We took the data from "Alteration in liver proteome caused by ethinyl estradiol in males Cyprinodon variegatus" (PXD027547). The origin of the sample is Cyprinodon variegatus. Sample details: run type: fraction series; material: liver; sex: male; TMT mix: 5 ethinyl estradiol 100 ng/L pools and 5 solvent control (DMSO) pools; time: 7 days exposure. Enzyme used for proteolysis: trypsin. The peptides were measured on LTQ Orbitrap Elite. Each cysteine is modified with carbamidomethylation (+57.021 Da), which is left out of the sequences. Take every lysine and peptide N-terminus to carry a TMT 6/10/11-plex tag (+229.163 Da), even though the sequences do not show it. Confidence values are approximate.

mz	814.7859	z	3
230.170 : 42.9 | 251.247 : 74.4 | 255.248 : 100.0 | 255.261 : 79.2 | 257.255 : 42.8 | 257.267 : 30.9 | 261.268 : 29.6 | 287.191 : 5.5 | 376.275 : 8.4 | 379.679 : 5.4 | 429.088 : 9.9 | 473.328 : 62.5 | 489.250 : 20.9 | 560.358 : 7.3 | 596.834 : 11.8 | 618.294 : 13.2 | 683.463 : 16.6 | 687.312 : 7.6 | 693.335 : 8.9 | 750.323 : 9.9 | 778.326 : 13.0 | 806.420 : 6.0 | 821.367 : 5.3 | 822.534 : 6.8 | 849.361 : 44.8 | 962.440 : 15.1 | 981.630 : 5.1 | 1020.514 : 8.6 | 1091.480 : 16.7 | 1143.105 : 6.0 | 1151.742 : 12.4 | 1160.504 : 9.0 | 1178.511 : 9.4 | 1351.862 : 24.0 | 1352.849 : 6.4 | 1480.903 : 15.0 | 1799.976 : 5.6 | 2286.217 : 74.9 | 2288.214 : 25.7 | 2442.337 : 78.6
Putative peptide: GSDECAIESIAVAARPIPK (prob. 99%)
Mods: only the fixed ones
Calculated monoisotopic mass: 2441.3354 Da
Mass error: +0.2 ppm
Species: Cyprinodon variegatus
Observed mass: 2441.336 Da
Ions assigned:
y1	376.275
y2	473.328
y4	683.463
y7	981.630
y9	1151.742
y11	1351.862
y12	1480.903
b1	287.191
b3	489.250
b4	618.294
b5	778.326
b6	849.361
b7	962.440
b8	1091.480
b9	1178.511
y5-NH3	822.534
b9-H2O	1160.504
a5	750.323
a6	821.367
parent	2442.337
intact tag	230.170